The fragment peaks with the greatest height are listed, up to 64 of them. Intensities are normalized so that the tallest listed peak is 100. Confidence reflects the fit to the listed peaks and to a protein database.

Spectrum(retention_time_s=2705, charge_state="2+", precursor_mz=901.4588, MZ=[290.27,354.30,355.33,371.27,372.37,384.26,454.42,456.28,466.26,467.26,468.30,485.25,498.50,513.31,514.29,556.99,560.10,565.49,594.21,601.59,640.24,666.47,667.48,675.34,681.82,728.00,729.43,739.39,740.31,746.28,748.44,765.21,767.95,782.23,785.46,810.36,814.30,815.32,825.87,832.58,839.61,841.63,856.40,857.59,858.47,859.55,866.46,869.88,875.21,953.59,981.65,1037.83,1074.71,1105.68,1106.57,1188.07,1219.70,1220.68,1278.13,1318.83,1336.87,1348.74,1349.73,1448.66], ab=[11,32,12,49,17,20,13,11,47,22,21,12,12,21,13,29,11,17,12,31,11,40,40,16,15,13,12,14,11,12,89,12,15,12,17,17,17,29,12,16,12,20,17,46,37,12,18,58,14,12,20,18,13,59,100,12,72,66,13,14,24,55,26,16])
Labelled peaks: 466.26 is y4, 666.47 is y6, 1105.68 is y10, 1219.70 is y11, 1348.74 is y12, 355.33 is b4, 454.42 is b5, 1336.87 is b13, 748.44 is y7-NH3, 601.59 is y11-H2O^2+, 1318.83 is b13-H2O, 565.49 is b6-H2O or y5, 1220.68 is y11 isotope, 1349.73 is y12 isotope
Candidate: VIAAVENPQDVTVCSTR
Posterior probability: 99%
Alternatives: none found
Modifications: none
Chemical formula: C75H128N22O27S
Theoretical neutral mass: 1800.9040 Da
Explained intensity: 36%

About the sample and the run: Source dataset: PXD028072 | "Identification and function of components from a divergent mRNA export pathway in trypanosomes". Sample: Trypanosoma cruzi Dm28c. Sample conditions: strain: Dm28c; treatment: pull-down bait TceIF4AIII. Digestion of the proteins employed trypsin. Instrument of acquisition: LTQ Orbitrap XL ETD. Fragment tolerance: 0.5 m/z.